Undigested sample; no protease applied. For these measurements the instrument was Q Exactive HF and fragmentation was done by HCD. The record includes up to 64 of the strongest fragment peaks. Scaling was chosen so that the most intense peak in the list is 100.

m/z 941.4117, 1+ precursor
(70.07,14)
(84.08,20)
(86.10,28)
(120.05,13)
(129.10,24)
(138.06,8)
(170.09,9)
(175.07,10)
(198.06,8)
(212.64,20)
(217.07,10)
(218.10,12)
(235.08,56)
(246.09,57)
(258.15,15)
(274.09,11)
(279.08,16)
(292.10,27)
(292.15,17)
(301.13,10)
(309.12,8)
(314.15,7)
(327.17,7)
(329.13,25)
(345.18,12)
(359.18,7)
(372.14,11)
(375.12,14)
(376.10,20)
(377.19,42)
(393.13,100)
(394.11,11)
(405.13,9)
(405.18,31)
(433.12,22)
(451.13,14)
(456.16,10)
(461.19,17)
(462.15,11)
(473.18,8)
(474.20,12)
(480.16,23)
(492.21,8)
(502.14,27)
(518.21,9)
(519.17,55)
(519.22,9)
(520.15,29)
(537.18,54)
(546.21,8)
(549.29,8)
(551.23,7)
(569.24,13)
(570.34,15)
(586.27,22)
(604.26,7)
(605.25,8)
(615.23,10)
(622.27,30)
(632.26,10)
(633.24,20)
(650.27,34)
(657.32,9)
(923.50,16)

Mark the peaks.
86.10 (L/I immonium) | 218.10 (a2) | 246.09 (b2) | 258.15 (SGI internal) | 274.09 (M(ox)SG-H2O internal) | 292.10 (M(ox)SG internal) | 292.15 (y3) | 329.13 (b3-CH4SO) | 345.18 (SGIS internal) | 393.13 (b3) | 405.18 (M(ox)SGI internal) | 462.15 (b4-H2O) | 473.18 (b5-CH4SO) | 480.16 (b4) | 519.17 (b5-H2O) | 520.15 (b5-NH3) | 537.18 (b5) | 549.29 (y6) | 586.27 (b6-CH4SO) | 622.27 (a6) | 632.26 (b6-H2O) | 633.24 (b6-NH3) | 650.27 (b6)

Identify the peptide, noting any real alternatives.
1) NMM(ox)SGISSV [98%]

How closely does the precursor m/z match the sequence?
Against the calculated m/z of 941.4067, the error is +5.3 ppm.

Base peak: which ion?
That's b3 at m/z 393.13, in other words the first 3 residues (NMM), charge 1+.

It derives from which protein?
Casein kinase II subunit alpha (CSNK2A1, P68400), residues 350 to 358.

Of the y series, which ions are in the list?
y3 and y6.